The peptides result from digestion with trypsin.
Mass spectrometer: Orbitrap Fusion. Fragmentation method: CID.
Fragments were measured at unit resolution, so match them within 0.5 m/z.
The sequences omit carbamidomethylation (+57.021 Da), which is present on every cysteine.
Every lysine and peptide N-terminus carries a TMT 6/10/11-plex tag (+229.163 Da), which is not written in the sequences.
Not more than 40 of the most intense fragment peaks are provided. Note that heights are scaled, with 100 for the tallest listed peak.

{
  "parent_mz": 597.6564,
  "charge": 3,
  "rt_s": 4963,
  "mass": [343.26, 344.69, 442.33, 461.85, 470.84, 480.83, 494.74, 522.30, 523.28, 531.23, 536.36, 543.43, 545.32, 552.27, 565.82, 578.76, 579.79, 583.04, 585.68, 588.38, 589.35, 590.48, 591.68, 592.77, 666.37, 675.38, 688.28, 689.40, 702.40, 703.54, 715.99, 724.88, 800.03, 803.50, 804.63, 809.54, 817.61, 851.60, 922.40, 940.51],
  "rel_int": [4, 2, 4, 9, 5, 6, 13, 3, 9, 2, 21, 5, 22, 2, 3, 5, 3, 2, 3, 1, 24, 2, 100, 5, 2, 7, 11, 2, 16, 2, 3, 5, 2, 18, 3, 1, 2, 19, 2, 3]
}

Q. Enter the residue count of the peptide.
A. It has 13 residues.

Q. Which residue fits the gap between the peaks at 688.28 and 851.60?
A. It works out to 163.32, which fits tyrosine (Y) (residue mass 163.06).

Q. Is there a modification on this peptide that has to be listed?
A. No modification to report.

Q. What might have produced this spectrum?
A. {"CQAVYHTIFVPAR": "99%"}

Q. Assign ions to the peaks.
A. 343.26 [y3] | 442.33 [y4] | 461.85 [y8-H2O 2+] | 470.84 [y8 2+] | 494.74 [b6 2+] | 536.36 [b7-H2O 2+] | 545.32 [b7 2+] | 552.27 [y9 2+] | 589.35 [y5 or b3] | 591.68 [prec-H2O 3+] | 675.38 [b9 2+] | 688.28 [b4] | 689.40 [b4 isotope] | 702.40 [y6] | 703.54 [y6 isotope] | 715.99 [b10-H2O 2+] | 724.88 [b10 2+] | 800.03 [b12-H2O 2+] | 803.50 [y7] | 804.63 [y7 isotope] | 851.60 [b5] | 940.51 [y8]